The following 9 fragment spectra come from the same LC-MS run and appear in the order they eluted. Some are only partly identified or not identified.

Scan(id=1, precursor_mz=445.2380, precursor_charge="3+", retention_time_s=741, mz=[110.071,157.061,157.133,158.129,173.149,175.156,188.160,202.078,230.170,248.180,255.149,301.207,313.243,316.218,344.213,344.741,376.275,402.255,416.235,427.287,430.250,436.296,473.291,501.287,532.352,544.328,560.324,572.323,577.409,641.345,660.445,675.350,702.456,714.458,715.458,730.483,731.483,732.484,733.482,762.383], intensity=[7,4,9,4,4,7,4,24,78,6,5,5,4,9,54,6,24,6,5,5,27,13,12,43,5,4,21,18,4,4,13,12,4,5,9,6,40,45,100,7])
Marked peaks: 376.275 [y1], 560.324 [y3], 675.350 [y4], 762.383 [y5], 301.207 [b1], 430.250 [b2], 501.287 [b3], 572.323 [b4], 427.287 [y2-18], 641.345 [b5-18], 402.255 [a2], 473.291 [a3], 544.328 [a4], 230.170 [intact tag]
Leading candidate: [TMT6plex]-AEAASDDS[Dehydrated]K[TMT6plex] (confidence 85%); else [TMT6plex]-AEAASDD[Dehydrated]SK[TMT6plex] (confidence 5%)
Localization is not certain.
Theoretical neutral mass: 1332.6927 Da
Backbone bonds with an ion: 7 of 8
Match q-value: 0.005
Residues whose order the peaks leave open: D7-S8

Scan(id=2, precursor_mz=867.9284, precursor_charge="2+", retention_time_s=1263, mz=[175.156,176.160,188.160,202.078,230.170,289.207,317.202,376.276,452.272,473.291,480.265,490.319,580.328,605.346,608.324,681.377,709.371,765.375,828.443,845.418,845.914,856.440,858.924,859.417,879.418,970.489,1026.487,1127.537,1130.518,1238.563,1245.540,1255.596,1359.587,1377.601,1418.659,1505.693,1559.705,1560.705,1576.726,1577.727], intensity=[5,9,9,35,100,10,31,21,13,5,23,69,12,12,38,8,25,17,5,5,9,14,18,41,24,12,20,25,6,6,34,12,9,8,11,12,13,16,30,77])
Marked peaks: 376.276 [y1], 490.319 [y2], 605.346 [y3], 765.375 [y4], 879.418 [y5], 1026.487 [y6], 1127.537 [y7], 1255.596 [y8], 1418.659 [y9], 317.202 [b1], 480.265 [b2], 608.324 [b3], 709.371 [b4], 856.440 [b5], 970.489 [b6], 1130.518 [b7], 1245.540 [b8], 1359.587 [b9], 473.291 [y2-17], 1238.563 [y8-17], 289.207 [a1], 452.272 [a2], 580.328 [a3], 681.377 [a4], 828.443 [a5], 858.924 [prec-18(2+)], 859.417 [prec-17(2+)], 230.170 [intact tag]
Leading candidate: [TMT6plex]-SYQTFNC[Carbamidomethyl]DNK[TMT6plex] (confidence 99%)
Theoretical neutral mass: 1733.8449 Da
Backbone bonds with an ion: 9 of 9
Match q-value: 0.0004
Termini: one end was not made by the enzyme
Residues whose order the peaks leave open: none

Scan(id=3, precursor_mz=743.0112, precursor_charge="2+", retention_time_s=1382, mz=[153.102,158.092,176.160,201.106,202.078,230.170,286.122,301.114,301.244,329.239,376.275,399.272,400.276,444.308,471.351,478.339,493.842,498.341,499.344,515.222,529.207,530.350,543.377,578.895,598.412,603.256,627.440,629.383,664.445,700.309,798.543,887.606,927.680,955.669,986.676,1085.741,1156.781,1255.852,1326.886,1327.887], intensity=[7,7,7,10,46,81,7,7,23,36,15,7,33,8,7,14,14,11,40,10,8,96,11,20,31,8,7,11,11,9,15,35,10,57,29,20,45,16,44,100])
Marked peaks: 376.275 [y1], 530.350 [y3], 887.606 [y4], 444.308 [y4(2+)], 986.676 [y5], 493.842 [y5(2+)], 1085.741 [y6], 543.377 [y6(2+)], 1156.781 [y7], 578.895 [y7(2+)], 329.239 [b1], 400.276 [b2], 499.344 [b3], 598.412 [b4], 955.669 [b5], 478.339 [b5(2+)], 301.244 [a1], 471.351 [a3], 927.680 [a5], 627.440 [internal AVVK[TMT6plex]], 230.170 [intact tag]
Leading candidate: [TMT6plex]-VAVVK[TMT6plex]PGK[TMT6plex] (confidence 99%)
Theoretical neutral mass: 1484.0059 Da
Backbone bonds with an ion: 6 of 7
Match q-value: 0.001
Termini: one end was not made by the enzyme
Residues whose order the peaks leave open: P6-G7

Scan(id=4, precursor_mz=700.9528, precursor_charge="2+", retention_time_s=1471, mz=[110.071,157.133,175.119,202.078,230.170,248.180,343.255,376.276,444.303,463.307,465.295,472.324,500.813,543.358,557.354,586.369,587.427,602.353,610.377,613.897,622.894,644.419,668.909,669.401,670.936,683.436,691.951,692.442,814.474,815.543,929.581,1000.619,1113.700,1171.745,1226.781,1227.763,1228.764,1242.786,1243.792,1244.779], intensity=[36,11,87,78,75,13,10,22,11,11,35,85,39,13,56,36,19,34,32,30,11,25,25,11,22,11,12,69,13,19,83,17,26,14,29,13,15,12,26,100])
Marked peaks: 175.119 [y1], 472.324 [y4], 586.369 [y5], 814.474 [y7], 587.427 [b1], 815.543 [b3], 929.581 [b4], 465.295 [b4(2+)], 1000.619 [b5], 500.813 [b5(2+)], 1113.700 [b6], 557.354 [b6(2+)], 1226.781 [b7], 613.897 [b7(2+)], 691.951 [prec-18(2+)], 692.442 [prec-17(2+)], 230.170 [intact tag]
Leading candidate: [TMT6plex]-K[TMT6plex]IN[Deamidated]NALLR (confidence 85%); else [TMT6plex]-K[TMT6plex]INN[Deamidated]ALLR (confidence 15%)
Localization is not certain.
Theoretical neutral mass: 1399.8917 Da
Backbone bonds with an ion: 6 of 7
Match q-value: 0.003
Residues whose order the peaks leave open: I2-N3

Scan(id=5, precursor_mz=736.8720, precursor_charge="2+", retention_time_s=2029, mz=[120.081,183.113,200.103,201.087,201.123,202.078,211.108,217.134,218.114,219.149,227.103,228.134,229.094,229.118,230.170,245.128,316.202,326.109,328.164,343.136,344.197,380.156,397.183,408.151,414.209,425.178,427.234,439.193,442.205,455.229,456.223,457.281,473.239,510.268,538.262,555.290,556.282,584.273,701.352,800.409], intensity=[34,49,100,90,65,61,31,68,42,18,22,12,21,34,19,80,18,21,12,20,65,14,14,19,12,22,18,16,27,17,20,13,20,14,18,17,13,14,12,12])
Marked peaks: 218.114 [y2], 229.118 [b2], 701.352 [b6], 200.103 [y2-18], 201.087 [y2-17], 211.108 [b2-18], 584.273 [b5-18], 201.123 [a2], 228.134 [internal LGG], 229.094 [internal GGN], 328.164 [internal NNV], 343.136 [internal GGNN], 344.197 [internal PFV], 456.223 [internal NNVQ], 457.281 [internal PFVL], 473.239 [internal VEPF], 120.081 [imm(F)]
Leading candidate: EVEPFVLGGNNVQA (confidence 60%)

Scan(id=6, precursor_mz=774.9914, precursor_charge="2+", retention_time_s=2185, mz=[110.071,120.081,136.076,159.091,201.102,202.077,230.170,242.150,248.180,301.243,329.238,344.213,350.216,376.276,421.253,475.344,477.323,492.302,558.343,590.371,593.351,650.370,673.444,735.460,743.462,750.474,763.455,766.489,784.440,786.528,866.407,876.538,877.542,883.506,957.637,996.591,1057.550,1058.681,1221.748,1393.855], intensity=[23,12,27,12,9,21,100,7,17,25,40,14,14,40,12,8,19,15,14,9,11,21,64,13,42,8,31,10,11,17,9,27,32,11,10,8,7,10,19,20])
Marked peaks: 376.276 [y1], 477.323 [y2], 673.444 [y4], 786.528 [y5], 329.238 [b1], 492.302 [b2], 593.351 [b3], 650.370 [b4], 763.455 [b5], 876.538 [b6], 301.243 [a1], 735.460 [a5], 136.076 [imm(Y)], 230.170 [intact tag]
Leading candidate: [TMT6plex]-VYTGILPVTK[TMT6plex] (confidence 99%)
Theoretical neutral mass: 1547.9693 Da
Backbone bonds with an ion: 8 of 9
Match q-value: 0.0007
Termini: one end was not made by the enzyme
Residues whose order the peaks leave open: P7-V8

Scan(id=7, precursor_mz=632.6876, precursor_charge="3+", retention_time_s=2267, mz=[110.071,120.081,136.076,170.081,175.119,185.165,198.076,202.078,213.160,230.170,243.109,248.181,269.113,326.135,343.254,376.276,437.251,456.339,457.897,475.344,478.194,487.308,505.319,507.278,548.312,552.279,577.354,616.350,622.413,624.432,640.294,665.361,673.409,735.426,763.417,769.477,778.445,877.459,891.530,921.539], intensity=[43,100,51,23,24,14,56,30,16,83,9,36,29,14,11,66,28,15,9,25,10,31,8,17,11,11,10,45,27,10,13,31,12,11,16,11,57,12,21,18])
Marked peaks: 175.119 [y1], 437.251 [y3], 552.279 [y4], 665.361 [y5], 778.445 [y6], 891.530 [y7], 487.308 [b2], 616.350 [b3], 763.417 [b4], 877.459 [b5], 735.426 [a4], 243.109 [internal NQ], 120.081 [imm(F)], 136.076 [imm(Y)], 230.170 [intact tag]
Leading candidate: K[TMT6plex]EEFNQIILDYVR (confidence 99%)
Theoretical neutral mass: 1895.0356 Da
Backbone bonds with an ion: 10 of 12
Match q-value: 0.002
Residues whose order the peaks leave open: K1-E2, Y11-V12

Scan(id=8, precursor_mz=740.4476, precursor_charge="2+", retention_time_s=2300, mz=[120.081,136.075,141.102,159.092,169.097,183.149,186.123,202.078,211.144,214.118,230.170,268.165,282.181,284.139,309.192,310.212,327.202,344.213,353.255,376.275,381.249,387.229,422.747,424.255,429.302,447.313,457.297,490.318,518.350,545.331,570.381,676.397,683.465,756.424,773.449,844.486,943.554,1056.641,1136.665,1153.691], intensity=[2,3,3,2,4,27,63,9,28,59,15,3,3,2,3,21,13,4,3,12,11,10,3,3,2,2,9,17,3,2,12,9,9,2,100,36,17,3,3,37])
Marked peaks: 376.275 [y1], 490.318 [y2], 676.397 [y3], 773.449 [y4], 844.486 [y5], 422.747 [y5(2+)], 943.554 [y6], 1056.641 [y7], 1153.691 [y8], 214.118 [b2], 327.202 [b3], 424.255 [b4], 756.424 [y4-17], 1136.665 [y8-17], 309.192 [b3-18], 186.123 [a2], 141.102 [internal AP-28], 169.097 [internal AP], 183.149 [internal IP-28], 211.144 [internal IP], 268.165 [internal VAP], 284.139 [internal PW], 310.212 [internal VIP], 381.249 [internal PIVA], 159.092 [imm(W)], 230.170 [intact tag]
Leading candidate: NVIPIVAPWNK[TMT6plex] (confidence 99%)
Theoretical neutral mass: 1478.8812 Da
Backbone bonds with an ion: 9 of 10
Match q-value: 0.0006
Residues whose order the peaks leave open: N1-V2

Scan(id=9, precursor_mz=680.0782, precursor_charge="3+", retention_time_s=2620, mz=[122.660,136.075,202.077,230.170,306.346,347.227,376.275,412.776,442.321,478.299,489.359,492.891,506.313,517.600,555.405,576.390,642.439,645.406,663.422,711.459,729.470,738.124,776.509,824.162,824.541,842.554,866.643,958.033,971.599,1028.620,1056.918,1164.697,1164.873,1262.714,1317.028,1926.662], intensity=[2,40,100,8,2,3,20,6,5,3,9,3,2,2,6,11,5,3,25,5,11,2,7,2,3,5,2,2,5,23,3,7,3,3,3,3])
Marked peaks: 376.275 [y1], 489.359 [y2], 576.390 [y3], 663.422 [y4], 776.509 [y5], 442.321 [b2], 555.405 [b3], 642.439 [b4], 729.470 [b5], 842.554 [b6], 971.599 [b7], 1028.620 [b8], 1262.714 [b10], 645.406 [y4-18], 711.459 [b5-18], 824.541 [b6-18], 136.075 [imm(Y)], 230.170 [intact tag]
Leading candidate: [TMT6plex]-VLLSSLEGYAISSIK[TMT6plex] (confidence 99%)
Theoretical neutral mass: 2037.2127 Da
Backbone bonds with an ion: 12 of 14
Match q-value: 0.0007
Residues whose order the peaks leave open: V1-L2, Y9-A10

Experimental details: Taxon: Chryseobacterium sp. P567. Experimental condition: strain: WX1; material: cells; time: 24 h; medium: doxycycline degradation medium. Proteolysis: trypsin. The instrument in this experiment was Orbitrap Exploris 480; ions were fragmented by HCD.